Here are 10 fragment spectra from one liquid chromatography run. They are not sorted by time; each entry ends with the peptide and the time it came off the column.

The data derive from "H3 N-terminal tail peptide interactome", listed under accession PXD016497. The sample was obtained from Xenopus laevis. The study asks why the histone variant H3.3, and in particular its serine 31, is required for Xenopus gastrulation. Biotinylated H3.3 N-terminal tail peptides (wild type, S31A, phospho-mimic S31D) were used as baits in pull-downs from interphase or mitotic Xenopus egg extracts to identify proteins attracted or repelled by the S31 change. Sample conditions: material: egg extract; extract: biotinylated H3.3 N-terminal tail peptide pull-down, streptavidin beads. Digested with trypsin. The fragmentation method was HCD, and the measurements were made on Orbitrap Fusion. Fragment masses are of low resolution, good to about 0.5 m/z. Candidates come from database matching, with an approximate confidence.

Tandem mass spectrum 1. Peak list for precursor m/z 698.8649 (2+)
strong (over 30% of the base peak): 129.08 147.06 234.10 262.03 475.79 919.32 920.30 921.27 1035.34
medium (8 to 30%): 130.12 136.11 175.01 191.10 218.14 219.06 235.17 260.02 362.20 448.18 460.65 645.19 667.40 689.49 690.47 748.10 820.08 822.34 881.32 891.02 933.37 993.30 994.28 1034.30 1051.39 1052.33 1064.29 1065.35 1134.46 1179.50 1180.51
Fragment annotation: 129.08 [y1-18], 136.11 [imm(Y)], 147.06 [y1], 191.10 [a2], 218.14 [y2], 219.06 [b2], 475.79 [y8^2], 881.32 [b7], 933.37 [y8-17], 1051.39 [b9], 1065.35 [y9], 1179.50 [b10], 1180.51 [b10 iso1]
Rank 1: AFLDYRDVAQAK
How sure: 0.99
Elution time: 47.2 minutes

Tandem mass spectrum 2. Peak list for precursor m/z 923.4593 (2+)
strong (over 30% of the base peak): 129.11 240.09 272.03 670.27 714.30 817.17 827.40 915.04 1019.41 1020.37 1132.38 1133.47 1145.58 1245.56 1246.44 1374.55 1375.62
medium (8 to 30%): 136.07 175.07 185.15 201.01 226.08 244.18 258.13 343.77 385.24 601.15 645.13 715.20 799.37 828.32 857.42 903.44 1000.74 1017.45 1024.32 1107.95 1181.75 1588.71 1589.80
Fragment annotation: 175.07 [y1], 240.09 [b2-18], 258.13 [b2], 272.03 [y2], 385.24 [y3], 601.15 [b5], 645.13 [y5], 714.30 [b6], 715.20 [b6 iso1], 799.37 [a7], 827.40 [b7], 828.32 [b7 iso1], 1019.41 [y8], 1020.37 [y8 iso1], 1132.38 [y9], 1133.47 [y9 iso1], 1245.56 [y10], 1374.55 [y11], 1375.62 [y11 iso1], 1588.71 [y13], 1589.80 [y13 iso1]
Rank 1: KEDVELIMNEMEIPR
How sure: 0.99
Elution time: 79.4 minutes

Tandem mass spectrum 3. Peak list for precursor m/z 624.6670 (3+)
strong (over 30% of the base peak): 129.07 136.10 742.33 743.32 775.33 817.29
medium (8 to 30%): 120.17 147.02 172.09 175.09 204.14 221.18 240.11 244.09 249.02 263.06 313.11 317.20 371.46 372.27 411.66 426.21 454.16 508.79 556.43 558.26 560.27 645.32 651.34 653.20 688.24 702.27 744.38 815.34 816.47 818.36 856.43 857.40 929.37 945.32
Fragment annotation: 129.07 [y1-18], 147.02 [y1], 204.14 [y2], 240.11 [b2-18], 317.20 [y3], 426.21 [a4], 454.16 [b4], 508.79 [b9^2], 558.26 [y5], 645.32 [y6], 702.27 [b6], 742.33 [y7], 743.32 [y7 iso1], 817.29 [b7], 818.36 [b7 iso1], 856.43 [y8], 945.32 [b8]
Rank 1: KEPVTFDQANPSQILGK
How sure: 0.99
Elution time: 56.9 minutes

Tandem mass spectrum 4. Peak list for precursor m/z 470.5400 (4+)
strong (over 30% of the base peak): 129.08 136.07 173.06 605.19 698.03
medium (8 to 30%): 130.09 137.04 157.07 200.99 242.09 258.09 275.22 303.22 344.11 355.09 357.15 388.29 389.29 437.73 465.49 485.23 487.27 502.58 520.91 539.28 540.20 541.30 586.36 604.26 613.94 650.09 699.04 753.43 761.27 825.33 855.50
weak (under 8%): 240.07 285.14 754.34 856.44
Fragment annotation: 129.08 [y1-18], 173.06 [a2], 200.99 [b2], 240.07 [b3-18], 258.09 [b3], 275.22 [y2], 357.15 [b4], 388.29 [y3], 485.23 [b5], 487.27 [y4], 520.91 [y10^2], 586.36 [y5], 613.94 [y12^2], 698.03 [y14^2], 855.50 [y8], 856.44 [y8 iso1]
Rank 1: TVGVQPAADGKGVIVVLKK
How sure: 0.99
Elution time: 43.8 minutes

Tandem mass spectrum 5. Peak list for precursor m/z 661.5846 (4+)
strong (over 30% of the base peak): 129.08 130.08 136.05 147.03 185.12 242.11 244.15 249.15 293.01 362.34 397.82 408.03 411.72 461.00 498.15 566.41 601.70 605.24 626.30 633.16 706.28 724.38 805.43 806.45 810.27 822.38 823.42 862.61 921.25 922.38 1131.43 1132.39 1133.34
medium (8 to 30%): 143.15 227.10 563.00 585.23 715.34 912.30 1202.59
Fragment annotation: 136.05 [imm(Y)], 143.15 [b2], 147.03 [y1], 249.15 [b5^2], 362.34 [b7^2], 411.72 [b8^2], 566.41 [y11^2], 601.70 [y12^2], 605.24 [y6], 626.30 [b6], 706.28 [y7], 822.38 [b8], 1131.43 [y11], 1132.39 [y11 iso1], 1202.59 [y12]
Rank 1: AAKEPEPVVLYEDAPDNVTSADGKK
How sure: 0.99
Elution time: 47.2 minutes

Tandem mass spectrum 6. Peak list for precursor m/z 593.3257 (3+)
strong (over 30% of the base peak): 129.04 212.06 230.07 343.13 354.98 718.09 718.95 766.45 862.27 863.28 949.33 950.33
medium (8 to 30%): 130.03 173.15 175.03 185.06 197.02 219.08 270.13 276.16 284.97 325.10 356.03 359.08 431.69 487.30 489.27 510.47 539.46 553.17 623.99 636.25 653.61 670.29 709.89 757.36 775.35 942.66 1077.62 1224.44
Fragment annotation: 175.03 [y1], 212.06 [b2-18], 230.07 [b2], 276.16 [y2], 325.10 [b3-18], 343.13 [b3], 431.69 [y7^2], 489.27 [y4], 539.46 [y9^2], 636.25 [y5], 670.29 [y11^2], 718.09 [y12^2], 775.35 [y13^2], 862.27 [y7], 863.28 [y7 iso1], 949.33 [y8], 950.33 [y8 iso1], 1077.62 [y9], 1224.44 [y10]
Rank 1: TKLPNFKSPEFNVTR
How sure: 0.99
Elution time: 44.0 minutes

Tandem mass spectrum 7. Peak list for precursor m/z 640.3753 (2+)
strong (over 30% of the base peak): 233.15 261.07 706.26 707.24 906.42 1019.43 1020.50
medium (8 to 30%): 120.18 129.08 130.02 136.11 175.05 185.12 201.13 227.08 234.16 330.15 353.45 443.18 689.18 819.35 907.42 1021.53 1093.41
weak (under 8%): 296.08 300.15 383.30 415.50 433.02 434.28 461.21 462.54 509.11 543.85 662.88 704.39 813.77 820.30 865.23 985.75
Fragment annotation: 175.05 [y1], 233.15 [a2], 261.07 [b2], 296.08 [y5-18^2], 443.18 [b4-18], 461.21 [b4], 689.18 [y6-17], 706.26 [y6], 707.24 [y6 iso1], 819.35 [y7], 820.30 [y7 iso1], 906.42 [y8], 1019.43 [y9], 1020.50 [y9 iso1]
Rank 1: FILSLPSFTVR
How sure: 0.99
Elution time: 106.9 minutes

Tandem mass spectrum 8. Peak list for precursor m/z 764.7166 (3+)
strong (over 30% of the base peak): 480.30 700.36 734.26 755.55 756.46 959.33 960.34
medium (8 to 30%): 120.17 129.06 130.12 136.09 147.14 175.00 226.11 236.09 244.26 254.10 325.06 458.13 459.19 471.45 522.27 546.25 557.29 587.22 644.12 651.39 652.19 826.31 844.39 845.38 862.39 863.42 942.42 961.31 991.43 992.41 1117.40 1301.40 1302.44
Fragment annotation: 120.17 [imm(F)], 129.06 [y1-18], 147.14 [y1], 226.11 [y2-18], 458.13 [b4], 459.19 [y4], 480.30 [y9^2], 546.25 [y5], 587.22 [b5], 644.12 [b6], 651.39 [y13^2], 734.26 [y7], 826.31 [b8-18], 844.39 [b8 or y8-18], 862.39 [y8], 863.42 [y8 iso1], 942.42 [y9-17], 959.33 [y9], 960.34 [y9 iso1], 991.43 [b9], 992.41 [b9 iso1], 1117.40 [y11]
Rank 1: SLKEEGISFPSSAPQSTSNTPK
How sure: 0.99
Elution time: 44.1 minutes

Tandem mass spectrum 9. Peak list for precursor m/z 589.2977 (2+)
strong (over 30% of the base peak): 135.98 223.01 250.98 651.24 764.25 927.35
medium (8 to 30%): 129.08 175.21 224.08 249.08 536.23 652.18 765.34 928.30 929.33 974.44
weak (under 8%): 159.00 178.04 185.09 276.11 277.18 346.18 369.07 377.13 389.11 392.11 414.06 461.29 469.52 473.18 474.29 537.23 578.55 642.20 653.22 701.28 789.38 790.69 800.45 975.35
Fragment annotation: 135.98 [imm(Y)], 175.21 [y1], 223.01 [a2], 250.98 [b2], 276.11 [y2], 389.11 [y3], 414.06 [b3], 536.23 [y4], 537.23 [y4 iso1], 642.20 [b5], 651.24 [y5], 652.18 [y5 iso1], 764.25 [y6], 765.34 [y6 iso1], 789.38 [b6], 927.35 [y7], 928.30 [y7 iso1]
Rank 1: SYYLDFLTR
How sure: 0.99
Elution time: 87.1 minutes

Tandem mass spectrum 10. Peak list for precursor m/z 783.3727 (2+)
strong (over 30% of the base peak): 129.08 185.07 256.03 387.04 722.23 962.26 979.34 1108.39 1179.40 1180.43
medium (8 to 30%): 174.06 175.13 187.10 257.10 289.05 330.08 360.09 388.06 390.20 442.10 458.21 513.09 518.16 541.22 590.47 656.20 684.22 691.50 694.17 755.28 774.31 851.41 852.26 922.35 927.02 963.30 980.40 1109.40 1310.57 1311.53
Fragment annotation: 175.13 [y1], 185.07 [b2], 256.03 [b3], 387.04 [b4], 390.20 [y4], 458.21 [b5], 518.16 [y5], 590.47 [y11^2], 656.20 [y12^2], 691.50 [y13^2], 722.23 [y7], 774.31 [parent-18^2], 851.41 [y8], 979.34 [y9], 980.40 [y9 iso1], 1108.39 [y10], 1109.40 [y10 iso1], 1179.40 [y11], 1180.43 [y11 iso1], 1310.57 [y12]
Rank 1: [Acetyl]-AAAMAEQEGFKGSAR
How sure: 0.99
Elution time: 43.4 minutes